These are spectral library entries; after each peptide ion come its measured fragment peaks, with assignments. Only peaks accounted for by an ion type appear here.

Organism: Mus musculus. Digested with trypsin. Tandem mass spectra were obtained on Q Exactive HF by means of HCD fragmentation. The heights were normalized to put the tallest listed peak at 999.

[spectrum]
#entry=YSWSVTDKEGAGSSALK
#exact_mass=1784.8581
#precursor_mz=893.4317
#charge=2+
m/z	INTENSITY	annotation
129.102	489	y1-H2O
130.086	234	y1-NH3
136.075	472	imm(Y)
147.112	466	y1
159.091	999	imm(W)
217.082	87	internal TD
251.101	147	b2
260.196	234	y2
274.117	171	internal SW
419.173	180	b3-H2O
484.238	231	b8++
506.202	249	b4-H2O
524.207	88	b4
562.320	173	y6
616.338	170	y7-NH3
675.345	85	y14++
690.377	202	y8
768.393	196	y15++
819.423	193	y9
947.516	186	y10
1062.540	207	y11
1163.586	552	y12
1262.654	200	y13
1349.695	264	y14
Confidence: 99%